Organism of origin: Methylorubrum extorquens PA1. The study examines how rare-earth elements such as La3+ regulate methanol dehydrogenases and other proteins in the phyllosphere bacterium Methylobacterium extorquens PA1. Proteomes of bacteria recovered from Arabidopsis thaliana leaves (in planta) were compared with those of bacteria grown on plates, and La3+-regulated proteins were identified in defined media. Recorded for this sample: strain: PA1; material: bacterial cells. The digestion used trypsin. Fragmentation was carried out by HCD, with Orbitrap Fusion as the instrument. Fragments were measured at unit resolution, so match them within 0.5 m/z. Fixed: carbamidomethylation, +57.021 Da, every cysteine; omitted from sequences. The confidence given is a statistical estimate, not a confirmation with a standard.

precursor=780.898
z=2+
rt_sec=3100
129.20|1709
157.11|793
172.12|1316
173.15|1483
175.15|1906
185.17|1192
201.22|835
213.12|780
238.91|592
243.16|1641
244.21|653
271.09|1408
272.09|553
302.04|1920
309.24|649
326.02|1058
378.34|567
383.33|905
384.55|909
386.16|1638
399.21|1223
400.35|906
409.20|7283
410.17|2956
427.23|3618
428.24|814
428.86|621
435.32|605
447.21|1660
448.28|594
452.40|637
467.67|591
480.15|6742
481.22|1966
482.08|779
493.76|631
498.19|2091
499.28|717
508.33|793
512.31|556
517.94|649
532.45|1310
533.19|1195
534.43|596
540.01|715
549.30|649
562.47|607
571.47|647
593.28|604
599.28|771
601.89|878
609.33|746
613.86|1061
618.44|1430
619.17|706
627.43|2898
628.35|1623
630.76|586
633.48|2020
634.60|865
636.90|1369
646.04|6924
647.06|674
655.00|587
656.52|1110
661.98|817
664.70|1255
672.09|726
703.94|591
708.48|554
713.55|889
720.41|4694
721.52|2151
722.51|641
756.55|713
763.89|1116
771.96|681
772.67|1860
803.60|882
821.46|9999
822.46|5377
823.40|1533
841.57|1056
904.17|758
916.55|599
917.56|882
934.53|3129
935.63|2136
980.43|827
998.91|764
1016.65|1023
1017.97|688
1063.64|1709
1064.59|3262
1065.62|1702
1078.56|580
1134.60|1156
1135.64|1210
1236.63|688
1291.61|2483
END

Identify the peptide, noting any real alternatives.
{"(pyro)-QTLTAEITSADGSKR": "almost certain, 99%"}

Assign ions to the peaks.
175.15 (y1), 447.21 (y4), 562.47 (y5), 633.48 (y6), 720.41 (y7), 821.46 (y8), 934.53 (y9), 1063.64 (y10), 532.45 (y10²⁺), 1134.60 (y11), 618.44 (y12²⁺), 213.12 (b2), 427.23 (b4), 498.19 (b5), 627.43 (b6), 841.57 (b8), 157.11 (y1-H2O), 916.55 (y9-H2O), 309.24 (b3-NH3), 409.20 (b4-H2O), 480.15 (b5-H2O), 609.33 (b6-H2O), 185.17 (a2), 399.21 (a4), 599.28 (a6), 771.96 (precursor-H2O²⁺), 428.24 (b4 13C), 448.28 (y4 13C), 499.28 (b5 13C), 634.60 (y6 13C), 721.52 (y7 13C), 822.46 (y8 13C), 935.63 (y9 13C)

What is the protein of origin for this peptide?
Aconitate hydratase (acnA, A0A2N9AR27), residues 853 to 867 (shared; other genes: 1).

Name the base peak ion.
The ion observed at m/z 821.46 is y8. It represents the last 8 residues (TSADGSKR), charge 1+.